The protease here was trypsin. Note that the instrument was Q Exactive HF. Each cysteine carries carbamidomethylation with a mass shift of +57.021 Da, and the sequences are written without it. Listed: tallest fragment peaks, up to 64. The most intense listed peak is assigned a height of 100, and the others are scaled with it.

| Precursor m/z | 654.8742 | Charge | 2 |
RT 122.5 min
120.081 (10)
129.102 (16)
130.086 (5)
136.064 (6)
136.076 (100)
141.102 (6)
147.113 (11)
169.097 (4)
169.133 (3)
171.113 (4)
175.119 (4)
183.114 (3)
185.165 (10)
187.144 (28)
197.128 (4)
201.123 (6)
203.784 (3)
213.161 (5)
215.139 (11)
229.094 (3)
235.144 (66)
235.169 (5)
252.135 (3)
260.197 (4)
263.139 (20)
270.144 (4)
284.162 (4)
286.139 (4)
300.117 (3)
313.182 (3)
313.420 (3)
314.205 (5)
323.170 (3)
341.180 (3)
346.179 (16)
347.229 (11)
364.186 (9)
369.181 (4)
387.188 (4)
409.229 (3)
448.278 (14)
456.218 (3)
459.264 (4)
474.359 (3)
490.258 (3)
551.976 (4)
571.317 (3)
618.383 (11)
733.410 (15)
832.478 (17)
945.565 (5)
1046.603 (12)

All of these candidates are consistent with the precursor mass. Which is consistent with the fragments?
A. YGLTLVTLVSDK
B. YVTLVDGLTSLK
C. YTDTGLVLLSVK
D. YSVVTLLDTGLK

B, YVTLVDGLTSLK. b and y ions that find a matching peak: 1 for A, 11 for B, 1 for C and 2 for D.

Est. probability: 99%
Peak annotations: y1-H2O 129.102, y1-NH3 130.086, immonium Y 136.076, y1 147.113, internal GL 171.113, internal VT-H2O 183.114, internal LV-CO 185.165, internal TL-CO 187.144, internal TL-H2O 197.128, internal VT 201.123, internal LV 213.161, internal TL 215.139, a2 235.144, y2 260.197, b2 263.139, internal DGL 286.139, internal VTL 314.205, b3-H2O 346.179, y3 347.229, b3 364.186, internal DGLT 387.188, y4 448.278, b4-H2O 459.264, y6 618.383, y7 733.410, y8 832.478, y9 945.565, y10 1046.603